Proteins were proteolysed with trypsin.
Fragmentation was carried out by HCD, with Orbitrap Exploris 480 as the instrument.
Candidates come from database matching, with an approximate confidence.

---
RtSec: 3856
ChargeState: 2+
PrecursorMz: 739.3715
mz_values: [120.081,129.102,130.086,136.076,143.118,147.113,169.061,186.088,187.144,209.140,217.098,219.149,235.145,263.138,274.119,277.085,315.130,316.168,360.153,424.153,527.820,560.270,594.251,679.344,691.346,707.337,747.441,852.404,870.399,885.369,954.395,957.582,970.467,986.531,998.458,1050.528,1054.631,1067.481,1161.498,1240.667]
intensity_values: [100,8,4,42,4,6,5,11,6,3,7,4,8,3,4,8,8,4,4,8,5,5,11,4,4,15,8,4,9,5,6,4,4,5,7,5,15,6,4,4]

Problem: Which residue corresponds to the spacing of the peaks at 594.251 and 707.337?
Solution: The residue matching the gap of 113.086 is leucine or isoleucine (L/I), residue mass 113.084.

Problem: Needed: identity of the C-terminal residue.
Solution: Lysine, i.e. K.

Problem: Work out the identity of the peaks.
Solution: 129.102: y1-H2O, 130.086: y1-NH3, 147.113: y1, 169.061: b2-NH3, 186.088: b2, 315.130: b3, 594.251: y5, 707.337: y6, 986.531: y9-CH4SO, 1050.528: y9

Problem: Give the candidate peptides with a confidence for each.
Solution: GQEIMLVINDAM(ox)K [confident, 98%]